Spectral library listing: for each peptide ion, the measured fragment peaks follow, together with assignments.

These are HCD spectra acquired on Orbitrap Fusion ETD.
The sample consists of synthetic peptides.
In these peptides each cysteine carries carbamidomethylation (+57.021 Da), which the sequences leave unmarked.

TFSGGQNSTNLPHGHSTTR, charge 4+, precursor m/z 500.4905
x:101.071; int:10.55; assignment:immonium Q,
x:110.071; int:11.29; assignment:immonium H,
x:120.081; int:28.59; assignment:immonium F,
x:129.066; int:5.50,
x:129.102; int:10.05,
x:136.075; int:7.57,
x:145.061; int:7.50; assignment:int. SG,
x:147.113; int:7.31,
x:159.077; int:4.63,
x:175.119; int:5.40; assignment:y1,
x:186.087; int:10.09; assignment:int. GQ,
x:191.117; int:12.51,
x:200.139; int:5.96,
x:202.082; int:7.45; assignment:int. NS,
x:216.097; int:9.38; assignment:int. TN,
x:219.110; int:11.77,
x:221.128; int:100.00; assignment:a2,
x:235.118; int:6.72; assignment:int. PH,
x:243.109; int:3.24; assignment:int. QN,
x:249.122; int:25.12; assignment:b2,
x:330.141; int:7.62; assignment:int. QNS,
x:398.197; int:19.29; assignment:y7 2+,
x:403.190; int:7.84,
x:437.716; int:16.87; assignment:y8-H2O 2+,
x:446.722; int:54.98; assignment:y8 2+,
x:464.248; int:6.56; assignment:y4,
x:467.227; int:9.04,
x:471.186; int:3.15,
x:491.239; int:12.01,
x:492.236; int:8.00,
x:503.264; int:13.01; assignment:y9 2+,
x:511.251; int:7.65,
x:519.243; int:3.14,
x:525.250; int:6.12,
x:530.256; int:5.85,
x:543.919; int:5.33,
x:549.597; int:3.28,
x:560.289; int:32.42; assignment:y10 2+,
x:564.619; int:4.95,
x:570.286; int:4.92,
x:572.602; int:5.65,
x:578.265; int:5.79; assignment:b6,
x:578.610; int:7.26,
x:584.271; int:9.41; assignment:y17 3+,
x:601.309; int:6.40; assignment:y5,
x:601.806; int:6.50; assignment:y11-H2O 2+,
x:610.809; int:43.14; assignment:y11 2+,
x:619.309; int:7.64,
x:633.319; int:5.41,
x:636.318; int:17.79,
x:650.310; int:3.16,
x:654.327; int:31.88; assignment:y12 2+,
x:658.328; int:21.98; assignment:y6,
x:659.321; int:7.50; assignment:y6 M+1,
x:676.329; int:12.89,
x:683.331; int:3.18,
x:693.330; int:3.20,
x:693.831; int:8.33,
x:702.342; int:12.11; assignment:y13-H2O 2+,
x:702.837; int:22.12; assignment:y13-NH3 2+,
x:711.349; int:24.68; assignment:y13 2+,
x:795.380; int:11.40; assignment:y7,
x:811.418; int:7.91,
x:892.436; int:30.93; assignment:y8
Assignment confidence: 0.99

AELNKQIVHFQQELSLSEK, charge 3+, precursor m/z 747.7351
x:102.055; int:8.94; assignment:immonium E,
x:110.071; int:50.68; assignment:immonium H,
x:120.081; int:8.25; assignment:immonium F,
x:129.102; int:54.23; assignment:y1-H2O,
x:130.085; int:25.63; assignment:y1-NH3,
x:147.112; int:48.96; assignment:y1,
x:147.415; int:15.55,
x:155.081; int:7.86,
x:173.092; int:51.17; assignment:a2,
x:178.223; int:9.89,
x:201.087; int:100.00; assignment:b2,
x:226.117; int:7.37,
x:228.134; int:8.92; assignment:int. LN,
x:243.145; int:18.77; assignment:int. NK,
x:258.144; int:24.47; assignment:y2-H2O,
x:276.153; int:18.88; assignment:y2,
x:314.170; int:22.18; assignment:b3,
x:363.187; int:44.24; assignment:y3,
x:428.210; int:7.48; assignment:b4,
x:476.270; int:15.62; assignment:y4,
x:503.293; int:15.27,
x:517.293; int:43.61; assignment:b9 2+,
x:563.303; int:37.76; assignment:y5,
x:576.829; int:7.54,
x:643.343; int:20.99; assignment:y16 3+,
x:654.856; int:15.38; assignment:b11 2+,
x:673.340; int:70.70; assignment:y11 2+,
x:675.701; int:17.80,
x:676.389; int:27.43; assignment:y6,
x:681.044; int:44.34; assignment:y17 3+,
x:681.372; int:62.59; assignment:y17 3+ M+1,
x:684.362; int:26.65; assignment:b6,
x:718.045; int:8.70,
x:718.379; int:24.05,
x:722.874; int:7.89; assignment:y12 2+,
x:723.376; int:18.16,
x:724.389; int:18.83,
x:730.369; int:7.88,
x:736.382; int:8.07,
x:741.726; int:21.04; assignment:parent-H2O 3+,
x:742.061; int:49.95; assignment:parent-NH3 3+,
x:779.418; int:13.70; assignment:y13 2+,
x:779.915; int:16.97; assignment:y13 2+ M+1,
x:783.411; int:32.34; assignment:b13 2+,
x:797.456; int:26.31; assignment:b7,
x:805.426; int:23.79; assignment:y7,
x:834.444; int:19.16; assignment:y14-H2O 2+,
x:834.937; int:35.06; assignment:y14-NH3 2+,
x:839.946; int:21.77; assignment:b14 2+,
x:843.447; int:37.12; assignment:y14 2+,
x:874.456; int:29.18; assignment:b15-H2O 2+,
x:883.968; int:15.85,
x:896.517; int:37.78; assignment:b8,
x:907.490; int:48.23; assignment:y15 2+,
x:916.464; int:15.59; assignment:y8-NH3,
x:933.481; int:28.60; assignment:y8,
x:956.008; int:13.30; assignment:y16-NH3 2+,
x:964.518; int:67.64; assignment:y16 2+,
x:1021.051; int:31.29; assignment:y17 2+,
x:1033.563; int:16.21; assignment:b9,
x:1044.517; int:18.91; assignment:y9-NH3,
x:1061.541; int:28.86; assignment:y9,
x:1208.611; int:47.74; assignment:y10,
x:1345.667; int:24.25; assignment:y11
Assignment confidence: 0.99

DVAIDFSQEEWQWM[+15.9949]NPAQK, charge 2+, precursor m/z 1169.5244
x:120.080; int:4.90; assignment:immonium F,
x:147.112; int:4.76; assignment:y1,
x:157.133; int:6.71; assignment:int. AI-CO,
x:178.215; int:8.41,
x:185.128; int:6.42; assignment:int. AI,
x:187.108; int:26.20; assignment:a2,
x:215.102; int:59.28; assignment:b2,
x:216.098; int:4.54; assignment:int. SQ,
x:229.119; int:3.82; assignment:int. ID,
x:235.107; int:5.04; assignment:int. FS,
x:241.118; int:4.01,
x:257.161; int:6.46; assignment:y2-H2O,
x:258.145; int:9.91; assignment:a3,
x:263.103; int:4.64; assignment:int. DF,
x:275.170; int:10.53; assignment:y2,
x:286.139; int:100.00; assignment:b3,
x:297.156; int:10.65; assignment:int. PAQ,
x:300.155; int:23.49; assignment:int. AID,
x:345.142; int:4.18; assignment:int. SQE,
x:346.207; int:7.07; assignment:y3,
x:371.228; int:4.47; assignment:a4,
x:378.128; int:4.27,
x:388.186; int:3.91,
x:399.223; int:14.83; assignment:b4,
x:401.168; int:3.78,
x:443.260; int:79.74; assignment:y4,
x:448.164; int:5.07; assignment:int. WM[+15.9949]N,
x:474.187; int:5.27; assignment:int. SQEE,
x:477.198; int:4.83,
x:496.239; int:4.97; assignment:b5-H2O,
x:514.249; int:13.76; assignment:b5,
x:539.294; int:4.91,
x:540.284; int:7.01,
x:548.232; int:13.35,
x:557.304; int:44.36; assignment:y5,
x:607.229; int:6.29,
x:640.338; int:9.96; assignment:y6-CH4SO,
x:661.319; int:13.10; assignment:b6,
x:704.339; int:30.10; assignment:y6,
x:730.332; int:3.81; assignment:b7-H2O,
x:736.274; int:4.61,
x:744.309; int:4.51,
x:748.350; int:4.69; assignment:b7,
x:826.421; int:22.41; assignment:y7-CH4SO,
x:890.417; int:51.46; assignment:y7,
x:922.357; int:4.28,
x:937.453; int:7.14,
x:954.468; int:8.02; assignment:y8-CH4SO,
x:1000.454; int:3.56,
x:1001.446; int:10.03; assignment:y8-NH3,
x:1005.457; int:6.48; assignment:b9,
x:1018.475; int:27.71; assignment:y8,
x:1050.416; int:3.86,
x:1134.494; int:4.78; assignment:b10,
x:1140.560; int:12.74; assignment:y9-CH4SO,
x:1204.555; int:27.15; assignment:y9,
x:1269.602; int:9.66; assignment:y10-CH4SO,
x:1333.602; int:17.31; assignment:y10,
x:1398.662; int:8.03,
x:1462.638; int:11.87; assignment:y11,
x:1573.654; int:3.74,
x:1590.685; int:4.56; assignment:y12,
x:1613.723; int:8.03; assignment:y13-CH4SO,
x:1677.745; int:9.02
Assignment confidence: 0.99

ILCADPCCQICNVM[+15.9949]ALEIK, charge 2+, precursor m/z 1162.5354
x:116.462; int:3.49,
x:130.085; int:6.23; assignment:y1-NH3,
x:133.043; int:28.30; assignment:immonium C(cam),
x:147.113; int:7.82; assignment:y1,
x:147.442; int:6.45,
x:169.058; int:5.65,
x:178.205; int:11.51,
x:178.224; int:29.59,
x:196.899; int:5.75,
x:199.180; int:23.23; assignment:a2,
x:227.176; int:22.67; assignment:b2,
x:232.074; int:23.25; assignment:int. CA,
x:258.091; int:9.82; assignment:int. PC,
x:260.196; int:34.35; assignment:y2,
x:345.161; int:7.45; assignment:int. LCA,
x:347.102; int:100.00; assignment:int. CAD,
x:371.231; int:12.90; assignment:y3-H2O,
x:387.207; int:43.16; assignment:b3,
x:389.241; int:27.10; assignment:y3,
x:400.226; int:6.45,
x:460.186; int:24.46; assignment:int. LCAD,
x:494.957; int:6.67,
x:502.319; int:9.01; assignment:y4,
x:546.183; int:24.87; assignment:int. PCCQ,
x:573.269; int:27.66; assignment:b5,
x:573.364; int:18.69; assignment:y5,
x:604.304; int:10.86,
x:656.393; int:11.69; assignment:y6-CH4SO,
x:659.263; int:11.91; assignment:int. PCCQI,
x:720.393; int:20.48; assignment:y6,
x:844.393; int:7.28; assignment:y14-CH4SO 2+,
x:844.906; int:12.39; assignment:y14-CH4SO 2+ M+1,
x:876.400; int:47.44; assignment:y14 2+,
x:1029.546; int:28.30; assignment:y9-CH4SO,
x:1032.415; int:8.70,
x:1093.544; int:41.85; assignment:y9,
x:1118.442; int:8.07; assignment:b9,
x:1207.628; int:9.05,
x:1335.664; int:8.04,
x:1687.781; int:9.11; assignment:y14-CH4SO,
x:1751.785; int:9.66; assignment:y14,
x:1752.819; int:12.13
Assignment confidence: 0.99

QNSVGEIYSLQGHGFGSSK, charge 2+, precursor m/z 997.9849
x:118.855; int:6.57,
x:129.444; int:6.30,
x:136.075; int:7.58; assignment:immonium Y,
x:157.096; int:6.47; assignment:int. VG,
x:178.205; int:15.55,
x:178.224; int:29.39,
x:181.061; int:7.69,
x:225.098; int:10.23; assignment:b2-H2O,
x:226.082; int:10.24; assignment:b2-NH3,
x:243.108; int:41.25; assignment:b2,
x:245.112; int:25.39,
x:300.156; int:10.01; assignment:int. GEI,
x:312.131; int:40.84; assignment:b3-H2O,
x:313.112; int:10.34; assignment:b3-NH3,
x:330.139; int:27.44; assignment:b3,
x:357.177; int:31.39,
x:366.177; int:30.90,
x:378.199; int:14.65; assignment:y4,
x:384.195; int:11.65,
x:394.174; int:10.26,
x:400.223; int:9.32,
x:411.197; int:29.97; assignment:b4-H2O,
x:412.186; int:44.61; assignment:b4-NH3,
x:425.241; int:7.94,
x:426.166; int:8.04,
x:428.213; int:32.11,
x:456.249; int:8.78,
x:469.203; int:9.96; assignment:b5-NH3,
x:513.302; int:15.97,
x:525.264; int:11.01; assignment:y5,
x:527.288; int:13.11,
x:541.299; int:35.48,
x:582.288; int:62.96; assignment:y6,
x:583.298; int:12.91; assignment:y6 M+1,
x:597.269; int:12.26; assignment:b6-H2O,
x:598.246; int:33.67; assignment:b6-NH3,
x:640.367; int:15.82,
x:710.343; int:10.03; assignment:b7-H2O,
x:711.331; int:15.69; assignment:b7-NH3,
x:719.344; int:30.72; assignment:y7,
x:755.861; int:9.99,
x:769.406; int:11.20,
x:776.360; int:54.41; assignment:y8,
x:777.375; int:16.32; assignment:y8 M+1,
x:783.903; int:8.03,
x:814.378; int:8.31,
x:824.918; int:9.42; assignment:y16-NH3 2+,
x:887.399; int:8.88; assignment:y9-NH3,
x:904.432; int:16.43; assignment:y9,
x:905.421; int:9.30; assignment:y9 M+1,
x:934.478; int:40.98,
x:980.460; int:43.93,
x:980.979; int:14.36,
x:988.972; int:29.87; assignment:parent-H2O 2+,
x:989.476; int:100.00; assignment:parent-NH3 2+,
x:1017.540; int:21.78,
x:1018.516; int:9.35,
x:1104.531; int:51.59; assignment:y11,
x:1261.520; int:9.31,
x:1267.606; int:66.28; assignment:y12,
x:1380.684; int:45.01; assignment:y13,
x:1566.755; int:47.80; assignment:y15,
x:1601.763; int:9.50,
x:1989.062; int:10.47
Assignment confidence: 0.99

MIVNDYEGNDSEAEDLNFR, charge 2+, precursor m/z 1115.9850
x:120.867; int:3.26,
x:123.137; int:3.46,
x:127.519; int:3.13,
x:130.097; int:3.98,
x:132.859; int:3.28,
x:134.914; int:3.63,
x:136.076; int:5.39; assignment:immonium Y,
x:138.236; int:4.19,
x:151.021; int:4.42,
x:152.966; int:4.41,
x:159.621; int:4.43,
x:175.120; int:8.04; assignment:y1,
x:178.209; int:31.49,
x:189.253; int:4.10,
x:211.807; int:4.14,
x:217.137; int:100.00; assignment:a2,
x:230.077; int:18.02; assignment:int. ND,
x:245.132; int:75.98; assignment:b2,
x:293.108; int:5.53; assignment:int. YE,
x:300.127; int:5.33,
x:322.186; int:10.55; assignment:y2,
x:329.144; int:29.74; assignment:int. VND,
x:330.324; int:5.08,
x:344.199; int:10.03; assignment:b3,
x:393.137; int:7.51; assignment:int. NDY,
x:436.231; int:24.50; assignment:y3,
x:447.188; int:5.17,
x:529.309; int:7.71,
x:549.314; int:53.08; assignment:y4,
x:573.266; int:6.25; assignment:b5,
x:664.344; int:31.20; assignment:y5,
x:793.380; int:17.33; assignment:y6,
x:864.430; int:34.11; assignment:y7,
x:993.453; int:17.30; assignment:y8,
x:1080.497; int:58.15; assignment:y9,
x:1195.521; int:22.18; assignment:y10,
x:1309.571; int:18.77; assignment:y11,
x:1366.581; int:80.32; assignment:y12,
x:1495.622; int:40.45; assignment:y13,
x:1576.276; int:6.00,
x:1658.706; int:9.58; assignment:y14,
x:1773.739; int:6.76; assignment:y15
Assignment confidence: 0.99